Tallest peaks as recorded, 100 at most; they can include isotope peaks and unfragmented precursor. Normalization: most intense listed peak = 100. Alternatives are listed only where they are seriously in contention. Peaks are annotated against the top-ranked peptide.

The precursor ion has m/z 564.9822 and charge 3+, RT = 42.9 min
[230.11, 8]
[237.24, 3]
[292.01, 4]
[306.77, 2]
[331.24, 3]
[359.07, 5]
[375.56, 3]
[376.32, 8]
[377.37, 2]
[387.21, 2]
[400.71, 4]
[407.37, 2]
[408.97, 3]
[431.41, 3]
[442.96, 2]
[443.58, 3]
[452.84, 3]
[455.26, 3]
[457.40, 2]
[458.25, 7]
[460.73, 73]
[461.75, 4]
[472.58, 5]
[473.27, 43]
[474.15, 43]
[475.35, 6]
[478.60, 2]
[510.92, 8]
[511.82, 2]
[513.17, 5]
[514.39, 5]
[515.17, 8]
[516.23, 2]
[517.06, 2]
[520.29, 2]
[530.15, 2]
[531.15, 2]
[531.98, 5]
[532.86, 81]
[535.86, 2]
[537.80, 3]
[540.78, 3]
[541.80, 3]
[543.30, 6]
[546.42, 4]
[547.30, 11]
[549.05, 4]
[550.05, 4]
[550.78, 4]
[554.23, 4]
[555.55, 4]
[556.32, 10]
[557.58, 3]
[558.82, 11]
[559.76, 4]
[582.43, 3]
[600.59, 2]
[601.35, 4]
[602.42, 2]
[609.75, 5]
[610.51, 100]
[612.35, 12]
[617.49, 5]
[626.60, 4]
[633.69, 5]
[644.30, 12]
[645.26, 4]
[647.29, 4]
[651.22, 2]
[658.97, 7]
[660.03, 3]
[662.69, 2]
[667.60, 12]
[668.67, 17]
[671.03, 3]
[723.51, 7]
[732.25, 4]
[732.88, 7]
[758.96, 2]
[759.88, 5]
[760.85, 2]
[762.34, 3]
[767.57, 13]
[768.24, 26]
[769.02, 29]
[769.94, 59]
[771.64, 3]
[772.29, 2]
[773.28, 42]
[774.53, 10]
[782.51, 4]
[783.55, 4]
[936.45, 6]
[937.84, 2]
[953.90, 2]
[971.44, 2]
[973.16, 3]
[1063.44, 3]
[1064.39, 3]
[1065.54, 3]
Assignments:
y1+: 376.32
y1+ 13C: 377.37
y5++: 460.73
y2+: 473.27
b2+: 474.15
b3-H2O+: 513.17
b7++: 532.86
y8++: 610.51
y3-NH3+: 612.35
b4+: 644.30
b4+ 13C: 645.26
y9++: 667.60
b5+: 773.28
b6+: 936.45
b7+: 1064.39
Leading candidate: [TMT6plex]-EN[Deamidated]GLEYQRPK[TMT6plex] (near certain)
PTMs: a TMT 6/10/11-plex tag on the N-terminus, deamidation on N2 and a TMT 6/10/11-plex tag on K10 | Precursor error: -0.0 ppm | Intensity explained: 49% | Cleavages seen: 8 of 9 | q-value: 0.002 | Observed mass: 1691.925 Da | Stretches of unproven order: G3-L4

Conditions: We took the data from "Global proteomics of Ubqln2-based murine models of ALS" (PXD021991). The study covers Homo sapiens and Mus musculus. Sample conditions: material: hippocampus; tmt channels: Ubqln2 knockout and wild type littermates mixed; method: TMT10-plex SPS-MS3, Orbitrap Fusion; fraction: 10. Cleavage enzyme: trypsin. Fragment ions were generated by CID. Fragment m/z values are accurate only to about 0.5.